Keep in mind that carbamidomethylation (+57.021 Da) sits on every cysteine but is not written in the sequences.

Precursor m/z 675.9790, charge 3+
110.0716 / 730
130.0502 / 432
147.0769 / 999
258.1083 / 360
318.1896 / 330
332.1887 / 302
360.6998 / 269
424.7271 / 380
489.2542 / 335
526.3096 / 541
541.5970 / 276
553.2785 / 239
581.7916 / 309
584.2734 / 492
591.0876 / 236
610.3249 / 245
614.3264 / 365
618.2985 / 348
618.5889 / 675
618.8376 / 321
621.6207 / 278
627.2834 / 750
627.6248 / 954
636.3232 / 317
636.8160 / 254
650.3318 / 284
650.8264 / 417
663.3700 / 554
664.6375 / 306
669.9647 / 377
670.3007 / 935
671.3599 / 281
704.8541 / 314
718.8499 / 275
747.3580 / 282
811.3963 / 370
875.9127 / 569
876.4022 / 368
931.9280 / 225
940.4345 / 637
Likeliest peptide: RQQLHGQEQGHHGQEEQ
Chance of being right: 99%
Chemical formula: C81H124N32O30
Calculated monoisotopic mass: 2024.9161 Da
Precursor error: -0.5 ppm
Protein: Protamine-2 (PRM2, P04554)
Protein positions: 18-34
Organism: Homo sapiens
Neutral mass: 2024.915 Da
Specificity: one end was not made by the enzyme
Marked peaks: 110.07 [imm(H)]; 130.05 [y1-NH3]; 147.08 [y1]; 258.11 [y2-H2O]; 332.19 [b5++]; 360.70 [b6++]; 424.73 [b7++]; 489.25 [b8++]; 526.31 [b4]; 553.28 [b9++]; 581.79 [b10++]; 663.37 [b5]; 670.30 [prec-NH3+++]; 718.85 [b12++]; 747.36 [b13++]; 811.40 [b14++]; 875.91 [b15++]; 931.93 [b16-NH3++]; 940.43 [b16++]

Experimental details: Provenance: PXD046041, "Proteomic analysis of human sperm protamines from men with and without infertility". The biological material was derived from Homo sapiens. Hypotonic sperm lysis, reduction/alkylation, HCl acid extraction and TCA precipitation of protamines; SDS-PAGE protamine 1/2 bands digested with trypsin, chymotrypsin or elastase; nanoLC C18 30 min gradient, Orbitrap Fusion Lumos data-dependent MS/MS. The sample: material: sperm; extract: acid-extracted protamines, gel bands of protamine 1 and 2. Proteolysis was carried out with chymotrypsin. The measurements were made on Orbitrap Fusion Lumos.